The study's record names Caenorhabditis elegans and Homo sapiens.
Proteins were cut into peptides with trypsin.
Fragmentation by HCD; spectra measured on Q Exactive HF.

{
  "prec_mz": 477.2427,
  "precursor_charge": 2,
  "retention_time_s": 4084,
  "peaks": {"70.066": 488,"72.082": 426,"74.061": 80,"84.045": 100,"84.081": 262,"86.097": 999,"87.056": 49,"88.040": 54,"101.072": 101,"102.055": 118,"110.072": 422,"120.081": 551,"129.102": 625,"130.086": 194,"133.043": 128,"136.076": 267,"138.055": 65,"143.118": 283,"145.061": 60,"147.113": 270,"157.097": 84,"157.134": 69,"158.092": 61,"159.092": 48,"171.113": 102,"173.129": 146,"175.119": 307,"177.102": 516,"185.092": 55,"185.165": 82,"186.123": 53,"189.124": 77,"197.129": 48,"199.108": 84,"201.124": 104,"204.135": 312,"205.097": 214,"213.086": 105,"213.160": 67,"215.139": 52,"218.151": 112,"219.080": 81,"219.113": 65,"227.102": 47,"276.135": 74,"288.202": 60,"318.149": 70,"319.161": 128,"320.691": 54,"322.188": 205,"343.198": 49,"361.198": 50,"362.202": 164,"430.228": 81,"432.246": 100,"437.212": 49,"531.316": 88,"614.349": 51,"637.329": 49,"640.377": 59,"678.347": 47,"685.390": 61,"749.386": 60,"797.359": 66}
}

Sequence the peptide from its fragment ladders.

The neutral mass calculated from the precursor m/z 477.2427 and charge 2+ is 952.471 Da.

y-ion series, C-terminus onward, starting at 19.018 (water plus a proton):
y1 147.113: +128.095 = K
y2 204.135: +57.022 = G
y3 319.161: +115.026 = D
y4 432.246: +113.085 = L/I
y5 531.316: +99.070 = V
y6 678.347: +147.031 = M(+15.99)
y7 749.386: +71.039 = A
Remaining mass between the last y ion and MH+: 204.09 = a gap that fits F + G (order open)

b series, read from the N-terminus, beginning at a proton (1.007):
b2 205.097: +204.090 = a gap that fits F + G (order open)
b3 276.135: +71.038 = A

Result: [gap 204.090]AM(ox)VLDGK, incomplete where a mass is shown. Any L could be I.

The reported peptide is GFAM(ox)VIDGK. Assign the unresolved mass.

- GF: calculated 204.090, observed 204.090
Whole peptide: calculated 952.469 Da, measured 952.471.

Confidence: near certain, 99%
Interpreted peaks:
- y1, 147.113
- y2, 204.135
- y3, 319.161
- y4, 432.246
- y5, 531.316
- y6, 678.347
- y7, 749.386
- b2, 205.097
- b3, 276.135
- y1-H2O, 129.102
- y1-NH3, 130.086
- y2-H2O, 186.123
- y6-CH4SO, 614.349
- y7-CH4SO, 685.390
- a2, 177.102
- internal AM(ox)V, 318.149
- imm. V, 72.082
- imm. K-NH3, 84.081
- imm. L/I, 86.097
- imm. D, 88.040
- imm. F, 120.081